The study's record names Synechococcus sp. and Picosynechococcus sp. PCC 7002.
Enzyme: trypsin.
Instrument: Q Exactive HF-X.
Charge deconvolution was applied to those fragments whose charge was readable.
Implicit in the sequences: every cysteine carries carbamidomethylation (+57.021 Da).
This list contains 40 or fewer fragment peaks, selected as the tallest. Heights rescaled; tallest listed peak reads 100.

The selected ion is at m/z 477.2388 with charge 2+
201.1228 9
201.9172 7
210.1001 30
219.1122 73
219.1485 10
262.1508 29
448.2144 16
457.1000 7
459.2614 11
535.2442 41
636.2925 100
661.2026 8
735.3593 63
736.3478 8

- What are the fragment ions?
  * 201.1228 = internal VT
* 219.1122 = b2
* 262.1508 = y2
* 448.2144 = y4
* 535.2442 = y5
* 636.2925 = y6
* 735.3593 = y7

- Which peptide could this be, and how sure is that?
  1) AFVTSGESR (high)

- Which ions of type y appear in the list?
  y2, y4, y5, y6 and y7.

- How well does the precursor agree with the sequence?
  The computed m/z is 477.2380; the error is therefore +1.7 ppm.

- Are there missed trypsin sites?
  Missed cleavages: none.